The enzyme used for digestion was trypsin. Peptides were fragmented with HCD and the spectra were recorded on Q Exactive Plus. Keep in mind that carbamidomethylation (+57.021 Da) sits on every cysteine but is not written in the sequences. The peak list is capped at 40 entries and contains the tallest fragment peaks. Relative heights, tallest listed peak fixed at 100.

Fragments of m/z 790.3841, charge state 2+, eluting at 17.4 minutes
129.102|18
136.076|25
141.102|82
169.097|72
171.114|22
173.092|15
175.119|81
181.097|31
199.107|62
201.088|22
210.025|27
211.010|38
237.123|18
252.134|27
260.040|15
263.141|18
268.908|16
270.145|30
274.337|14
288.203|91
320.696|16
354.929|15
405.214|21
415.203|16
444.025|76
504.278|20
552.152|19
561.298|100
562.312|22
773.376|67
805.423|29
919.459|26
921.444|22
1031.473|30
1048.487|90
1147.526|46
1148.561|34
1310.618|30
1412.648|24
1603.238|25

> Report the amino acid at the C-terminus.
R (arginine).

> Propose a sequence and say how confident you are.
APTYVEDKDSGELR
Assignment confidence: almost certain
Not ruled out: n/a

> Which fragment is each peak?
175.12 [y1], 288.20 [y2], 561.30 [y5], 919.46 [y8], 1048.49 [y9], 1310.62 [y11], 169.10 [b2], 270.15 [b3], 1031.47 [y9-17], 252.13 [b3-18], 415.20 [b4-18], 141.10 [a2], 171.11 [int(PT-28)], 181.10 [int(PT-18)], 199.11 [int(PT)], 263.14 [int(YV)], 136.08 [Y immonium]